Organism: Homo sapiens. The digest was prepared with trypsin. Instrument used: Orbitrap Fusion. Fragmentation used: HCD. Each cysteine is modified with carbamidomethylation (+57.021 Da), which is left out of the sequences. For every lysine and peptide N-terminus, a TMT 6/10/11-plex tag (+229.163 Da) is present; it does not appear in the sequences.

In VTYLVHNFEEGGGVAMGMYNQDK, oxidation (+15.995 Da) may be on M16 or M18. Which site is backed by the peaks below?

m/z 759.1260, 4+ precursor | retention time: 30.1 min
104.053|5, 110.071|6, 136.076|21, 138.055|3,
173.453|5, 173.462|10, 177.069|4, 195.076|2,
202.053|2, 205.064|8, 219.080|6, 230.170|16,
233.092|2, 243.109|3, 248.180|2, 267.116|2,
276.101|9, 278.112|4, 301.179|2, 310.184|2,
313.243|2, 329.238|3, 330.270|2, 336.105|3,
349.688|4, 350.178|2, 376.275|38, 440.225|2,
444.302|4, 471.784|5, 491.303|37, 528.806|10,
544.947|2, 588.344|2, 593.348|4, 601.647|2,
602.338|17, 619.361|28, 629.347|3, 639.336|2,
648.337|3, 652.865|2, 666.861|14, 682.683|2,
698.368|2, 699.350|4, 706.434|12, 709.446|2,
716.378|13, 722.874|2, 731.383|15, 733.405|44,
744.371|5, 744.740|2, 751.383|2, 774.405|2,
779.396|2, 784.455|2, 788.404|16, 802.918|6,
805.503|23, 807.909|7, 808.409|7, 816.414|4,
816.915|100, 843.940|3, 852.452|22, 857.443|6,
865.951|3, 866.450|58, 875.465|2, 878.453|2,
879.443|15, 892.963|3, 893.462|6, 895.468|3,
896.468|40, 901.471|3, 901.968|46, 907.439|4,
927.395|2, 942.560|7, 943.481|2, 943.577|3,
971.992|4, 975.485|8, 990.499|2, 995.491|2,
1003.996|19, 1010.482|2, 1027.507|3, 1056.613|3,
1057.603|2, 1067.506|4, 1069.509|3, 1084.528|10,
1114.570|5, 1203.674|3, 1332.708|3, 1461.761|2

Compatible with b16++ at 975.485, b17++ at 1003.996 and y7+ at 1084.528: M16. Not compatible: M18. Site = M16; peptide = VTYLVHNFEEGGGVAM[+15.9949]GMYNQDK.

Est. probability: 99%
What each peak is:
104.053	imm. M
110.071	imm. H
136.076	imm. Y
177.069	int. M[+15.9949]G-CO
205.064	int. M[+15.9949]G
219.080	int. AM[+15.9949]
230.170	whole tag
243.109	int. NQ
276.101	int. AM[+15.9949]G
278.112	int. YN
301.179	y3-H2O++
310.184	y3++
329.238	b1+
336.105	int. M[+15.9949]GM
376.275	y1+
440.225	y5-NH3++
471.784	b6++
491.303	y2+
528.806	b7++
593.348	b3+
602.338	b8++
619.361	y3+
666.861	b9++
706.434	b4+
716.378	y4-NH3+
722.874	b10-NH3++
731.383	b10++
733.405	y4+
751.383	b11-NH3++
779.396	b12-H2O++
788.404	b12++
805.503	b5+
807.909	b13-H2O++
808.409	b13-H2O++ isotope
816.915	b13++
857.443	b14-H2O++
866.450	b14++
878.453	y5-H2O+
879.443	y5-NH3+
892.963	b15-H2O++
893.462	b15-NH3++
896.468	y5+
901.968	b15++
942.560	b6+
975.485	b16++
995.491	b17-NH3++
1003.996	b17++
1010.482	y6-NH3+
1027.507	y6+
1056.613	b7+
1067.506	y7-NH3+
1069.509	b18++
1084.528	y7+
1203.674	b8+
1332.708	b9+
1461.761	b10+